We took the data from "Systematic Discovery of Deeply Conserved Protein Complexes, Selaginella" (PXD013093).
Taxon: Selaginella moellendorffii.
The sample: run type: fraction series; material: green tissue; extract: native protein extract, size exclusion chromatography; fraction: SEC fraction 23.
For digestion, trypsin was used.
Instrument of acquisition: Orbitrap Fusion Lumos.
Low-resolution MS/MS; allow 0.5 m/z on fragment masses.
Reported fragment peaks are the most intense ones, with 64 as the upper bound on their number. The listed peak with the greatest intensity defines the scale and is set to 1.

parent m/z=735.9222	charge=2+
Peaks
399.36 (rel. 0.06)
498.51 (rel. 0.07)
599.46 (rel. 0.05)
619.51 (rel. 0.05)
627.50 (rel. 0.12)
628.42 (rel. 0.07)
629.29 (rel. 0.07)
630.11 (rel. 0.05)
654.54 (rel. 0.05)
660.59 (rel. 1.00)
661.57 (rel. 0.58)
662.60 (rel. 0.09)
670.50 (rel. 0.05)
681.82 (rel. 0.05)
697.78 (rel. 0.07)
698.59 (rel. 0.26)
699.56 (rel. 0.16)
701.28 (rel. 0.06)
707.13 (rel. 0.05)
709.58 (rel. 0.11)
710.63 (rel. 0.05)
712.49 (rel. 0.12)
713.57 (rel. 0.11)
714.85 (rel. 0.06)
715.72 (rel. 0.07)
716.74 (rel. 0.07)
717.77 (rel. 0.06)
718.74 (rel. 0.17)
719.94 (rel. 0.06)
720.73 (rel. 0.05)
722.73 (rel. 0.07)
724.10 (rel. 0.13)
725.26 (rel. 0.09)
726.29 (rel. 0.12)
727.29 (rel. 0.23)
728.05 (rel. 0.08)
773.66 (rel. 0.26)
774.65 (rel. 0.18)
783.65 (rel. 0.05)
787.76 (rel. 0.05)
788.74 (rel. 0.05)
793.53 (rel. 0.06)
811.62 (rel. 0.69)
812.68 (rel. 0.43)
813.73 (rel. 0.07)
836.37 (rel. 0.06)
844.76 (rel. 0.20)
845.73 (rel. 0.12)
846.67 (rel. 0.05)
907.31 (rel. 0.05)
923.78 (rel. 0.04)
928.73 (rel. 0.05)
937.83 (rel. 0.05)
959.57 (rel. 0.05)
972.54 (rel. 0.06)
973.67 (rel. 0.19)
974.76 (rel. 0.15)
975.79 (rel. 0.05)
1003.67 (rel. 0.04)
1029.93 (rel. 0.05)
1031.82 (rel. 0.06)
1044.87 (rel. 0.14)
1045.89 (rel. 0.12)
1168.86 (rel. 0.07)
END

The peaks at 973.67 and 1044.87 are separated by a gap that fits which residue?
Peak-to-peak difference 71.20; matches alanine (A), residue mass 71.04.

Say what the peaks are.
y5: 660.59
y6 +L: 773.66
y7 +A: 844.76
y8 +E: 973.67
y9 +A: 1044.87
b5: 498.51
b6 +E: 627.50
b7 +A: 698.59
b8 +L: 811.62
b11 +PFI: 1168.86
b8-H2O: 793.53
a8: 783.65
precursor-H2O^2: 727.29
b8 13C: 812.68
y7 13C: 845.73
y8 13C: 974.76
y9 13C: 1045.89

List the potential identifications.
* VDVLAEALPFIQR: almost certain, 99%

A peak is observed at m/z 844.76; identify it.
The signal at m/z 844.76 corresponds to y7, namely the last 7 residues (ALPFIQR), charge 1+.

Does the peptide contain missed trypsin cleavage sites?
Zero.

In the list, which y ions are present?
y5, y6, y7, y8 and y9.

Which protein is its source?
acetylglutamate kinase (SELMODRAFT_83206, D8R1S0), residues 69 to 81 (other genes whose proteins hold it: 1).